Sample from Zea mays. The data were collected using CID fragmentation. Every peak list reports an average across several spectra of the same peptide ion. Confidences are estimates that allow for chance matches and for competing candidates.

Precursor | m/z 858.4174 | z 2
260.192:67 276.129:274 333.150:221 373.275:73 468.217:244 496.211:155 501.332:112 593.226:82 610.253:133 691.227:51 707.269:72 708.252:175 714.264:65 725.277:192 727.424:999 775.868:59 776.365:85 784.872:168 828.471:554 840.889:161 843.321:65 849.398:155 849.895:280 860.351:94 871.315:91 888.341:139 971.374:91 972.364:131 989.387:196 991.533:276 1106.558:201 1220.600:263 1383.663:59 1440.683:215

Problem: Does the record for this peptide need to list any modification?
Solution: Negative.

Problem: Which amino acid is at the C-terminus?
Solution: K, lysine.

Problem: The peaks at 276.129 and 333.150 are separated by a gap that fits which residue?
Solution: Subtraction gives 57.021, which matches the residue mass of glycine (G) (57.021).

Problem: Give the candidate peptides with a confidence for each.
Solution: FQGYNDYTPEQLIK
ID confidence: 99%

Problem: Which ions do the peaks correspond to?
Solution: 260.19 -> y2, 276.13 -> b2, 333.15 -> b3, 373.28 -> y3, 468.22 -> a4, 496.21 -> b4, 501.33 -> y4, 593.23 -> b5-NH3, 610.25 -> b5, 707.27 -> b6-H2O, 708.25 -> b6-NH3, 725.28 -> b6, 727.42 -> y6, 775.87 -> y13-H2O^2, 776.37 -> y13-NH3^2, 784.87 -> y13^2, 828.47 -> y7, 849.40 -> precursor-H2O^2, 849.90 -> precursor-NH3^2, 860.35 -> a7, 871.32 -> b7-NH3, 888.34 -> b7, 971.37 -> b8-H2O, 972.36 -> b8-NH3, 989.39 -> b8, 991.53 -> y8, 1106.56 -> y9, 1220.60 -> y10, 1383.66 -> y11, 1440.68 -> y12

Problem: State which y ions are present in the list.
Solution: y2, y3, y4, y6, y7, y8, y9, y10, y11, y12 and y13.

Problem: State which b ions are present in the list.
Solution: b2, b3, b4, b5, b6, b7 and b8.